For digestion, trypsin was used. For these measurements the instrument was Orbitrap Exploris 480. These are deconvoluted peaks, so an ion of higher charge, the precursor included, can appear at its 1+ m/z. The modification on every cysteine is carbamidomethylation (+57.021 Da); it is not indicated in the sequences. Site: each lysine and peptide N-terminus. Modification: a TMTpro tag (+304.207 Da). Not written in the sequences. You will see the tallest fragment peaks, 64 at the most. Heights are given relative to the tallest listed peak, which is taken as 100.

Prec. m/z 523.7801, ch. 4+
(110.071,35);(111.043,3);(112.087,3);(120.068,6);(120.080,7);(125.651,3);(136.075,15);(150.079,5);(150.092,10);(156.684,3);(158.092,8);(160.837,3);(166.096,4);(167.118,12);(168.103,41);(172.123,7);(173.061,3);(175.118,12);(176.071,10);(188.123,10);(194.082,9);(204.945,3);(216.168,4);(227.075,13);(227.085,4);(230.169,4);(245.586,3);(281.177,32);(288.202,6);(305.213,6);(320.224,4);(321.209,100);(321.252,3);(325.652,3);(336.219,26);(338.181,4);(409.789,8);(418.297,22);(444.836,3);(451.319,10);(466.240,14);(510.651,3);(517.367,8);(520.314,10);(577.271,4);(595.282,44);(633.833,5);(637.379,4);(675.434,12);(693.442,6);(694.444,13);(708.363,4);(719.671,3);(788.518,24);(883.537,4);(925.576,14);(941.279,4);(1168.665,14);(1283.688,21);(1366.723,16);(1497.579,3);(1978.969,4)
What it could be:
#1 LVTGIHNEDTIEQYR | confident
PTMs: only the fixed ones; Formula: C85[13C]7H147N23[15N]2O30; Monoisotopic mass: 2091.0921 Da; Precursor error: -0.4 ppm; Backbone bonds with an ion: 13 of 14; Observed mass: 2091.091 Da; Residues the ladder does not order: T3-G4
Annotated peaks:
(110.071,35) [imm. H];(111.043,3) [none];(112.087,3) [imm. R-NH3];(120.068,6) [none];(120.080,7) [none];(125.651,3) [none];(136.075,15) [imm. Y];(150.079,5) [none];(150.092,10) [none];(156.684,3) [none];(158.092,8) [y1-NH3];(160.837,3) [none];(166.096,4) [none];(167.118,12) [none];(168.103,41) [none];(172.123,7) [none];(173.061,3) [none];(175.118,12) [y1];(176.071,10) [none];(188.123,10) [none];(194.082,9) [none];(204.945,3) [none];(216.168,4) [none];(227.075,13) [none];(227.085,4) [none];(230.169,4) [none];(245.586,3) [none];(281.177,32) [none];(288.202,6) [none];(305.213,6) [intact tag];(320.224,4) [none];(321.209,100) [none];(321.252,3) [none];(325.652,3) [none];(336.219,26) [none];(338.181,4) [y2];(409.789,8) [none];(418.297,22) [b1];(444.836,3) [none];(451.319,10) [none];(466.240,14) [y3];(510.651,3) [none];(517.367,8) [b2];(520.314,10) [b7++];(577.271,4) [y4-H2O];(595.282,44) [y4];(633.833,5) [b9-NH3++];(637.379,4) [none];(675.434,12) [b4];(693.442,6) [none];(694.444,13) [none];(708.363,4) [y5];(719.671,3) [none];(788.518,24) [b5];(883.537,4) [none];(925.576,14) [b6];(941.279,4) [none];(1168.665,14) [b8];(1283.688,21) [b9];(1366.723,16) [b10-H2O];(1497.579,3) [none];(1978.969,4) [none]